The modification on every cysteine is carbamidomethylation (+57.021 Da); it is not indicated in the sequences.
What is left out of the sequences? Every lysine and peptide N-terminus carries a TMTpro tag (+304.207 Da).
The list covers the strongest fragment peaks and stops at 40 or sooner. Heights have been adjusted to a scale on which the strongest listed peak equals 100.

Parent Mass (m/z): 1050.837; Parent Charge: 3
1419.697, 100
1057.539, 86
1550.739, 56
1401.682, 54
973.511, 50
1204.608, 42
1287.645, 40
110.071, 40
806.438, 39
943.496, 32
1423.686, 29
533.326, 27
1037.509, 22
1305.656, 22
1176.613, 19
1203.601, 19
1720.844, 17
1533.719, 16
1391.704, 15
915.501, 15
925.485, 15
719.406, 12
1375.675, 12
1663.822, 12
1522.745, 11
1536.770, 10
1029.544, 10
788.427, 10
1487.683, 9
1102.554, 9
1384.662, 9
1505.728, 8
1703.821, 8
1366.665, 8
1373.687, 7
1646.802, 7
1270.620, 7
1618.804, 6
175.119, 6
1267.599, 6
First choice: LDWSHNFTNMLGYTEPQFTELM(+15.99)R, confident
Monoisotopic mass: 3149.4911 Da
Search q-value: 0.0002
Fragment annotation:
110.07 imm(H)
175.12 y1
533.33 b2
719.41 b3
788.43 b4-H2O
806.44 b4
915.50 a5
925.49 b5-H2O
943.50 b5
973.51 y8-CH4SO
1029.54 a6
1037.51 y8
1057.54 b6
1102.55 y9-CH4SO
1176.61 a7
1203.60 y10-CH4SO
1204.61 b7
1267.60 y10
1287.65 b8-H2O
1305.66 b8
1366.67 y11-CH4SO
1391.70 a9
1401.68 b9-H2O
1419.70 b9
1423.69 y12-CH4SO
1487.68 y12
1522.75 a10
1533.72 b10-NH3
1536.77 y13-CH4SO
1550.74 b10
1646.80 b11-NH3
1663.82 b11
1703.82 b12-NH3
1720.84 b12

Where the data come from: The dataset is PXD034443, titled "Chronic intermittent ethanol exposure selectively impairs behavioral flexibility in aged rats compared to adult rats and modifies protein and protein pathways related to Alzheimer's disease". Taxonomy: Rattus norvegicus. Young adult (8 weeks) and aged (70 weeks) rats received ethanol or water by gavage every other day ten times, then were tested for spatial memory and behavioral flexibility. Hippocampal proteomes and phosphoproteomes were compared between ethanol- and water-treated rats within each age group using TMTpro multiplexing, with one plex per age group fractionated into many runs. Experimental condition: material: hippocampus; time: aged (70 weeks old at start); tmt mix: ethanol gavage and water gavage rats; fraction: 10. The protein sample was treated with trypsin for digestion. Run on Q Exactive HF.